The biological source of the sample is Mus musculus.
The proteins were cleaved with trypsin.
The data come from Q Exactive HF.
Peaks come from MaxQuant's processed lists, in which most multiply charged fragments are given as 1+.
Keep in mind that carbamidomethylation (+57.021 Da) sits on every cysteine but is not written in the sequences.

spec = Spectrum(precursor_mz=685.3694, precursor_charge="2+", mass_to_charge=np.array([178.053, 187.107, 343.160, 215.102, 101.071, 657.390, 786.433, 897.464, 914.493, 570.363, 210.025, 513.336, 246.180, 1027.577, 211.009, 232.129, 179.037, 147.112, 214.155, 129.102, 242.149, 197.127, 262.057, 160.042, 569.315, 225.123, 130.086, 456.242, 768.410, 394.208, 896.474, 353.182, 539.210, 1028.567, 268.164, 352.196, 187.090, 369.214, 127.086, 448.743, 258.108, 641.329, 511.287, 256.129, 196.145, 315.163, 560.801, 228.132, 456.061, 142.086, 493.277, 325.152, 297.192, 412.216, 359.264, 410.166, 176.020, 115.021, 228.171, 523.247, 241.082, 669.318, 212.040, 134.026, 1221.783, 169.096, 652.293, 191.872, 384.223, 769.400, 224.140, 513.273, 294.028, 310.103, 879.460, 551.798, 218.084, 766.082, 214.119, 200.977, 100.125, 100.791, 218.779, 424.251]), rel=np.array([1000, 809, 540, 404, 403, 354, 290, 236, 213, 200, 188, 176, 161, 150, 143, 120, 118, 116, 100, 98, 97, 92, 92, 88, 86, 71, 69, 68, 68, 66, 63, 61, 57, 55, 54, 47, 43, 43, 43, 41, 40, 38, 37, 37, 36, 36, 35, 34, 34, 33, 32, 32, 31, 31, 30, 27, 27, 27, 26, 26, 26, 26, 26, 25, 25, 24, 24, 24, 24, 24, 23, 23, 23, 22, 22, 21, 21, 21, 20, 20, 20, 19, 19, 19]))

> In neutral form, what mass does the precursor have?
1368.724 Da, obtained as 2 × (m/z − 1.00728).

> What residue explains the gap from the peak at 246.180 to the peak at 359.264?
The gap comes to 113.084. The residue that fits is leucine or isoleucine (L/I), residue mass 113.084.

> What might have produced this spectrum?
DVQLQESGPGLVK 99%

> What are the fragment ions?
187.107,a2
343.160,b3
215.102,b2
101.071,Q immonium
657.390,y7
786.433,y8
897.464,y9-NH3
914.493,y9
570.363,y6
513.336,y5
246.180,y2
1027.577,y10
147.112,y1
214.155,int. QL-CO
129.102,y1-H2O
242.149,int. QL
569.315,y11-H2O^2+
130.086,y1-NH3
456.242,b4
896.474,y9-H2O
268.164,int. PGL
448.743,y9-H2O^2+
258.108,int. QE
315.163,a3
228.132,int. VQ
325.152,b3-H2O
359.264,y3
228.171,y2-H2O
769.400,y8-NH3

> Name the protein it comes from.
Ig heavy chain V region MOPC 315 (P01822), residues 19 to 31 (other genes whose proteins hold it: 12).

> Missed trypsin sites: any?
It has none.

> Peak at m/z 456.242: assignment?
Assignment for m/z 456.242: b4, i.e. the first 4 residues (DVQL), charge 1+.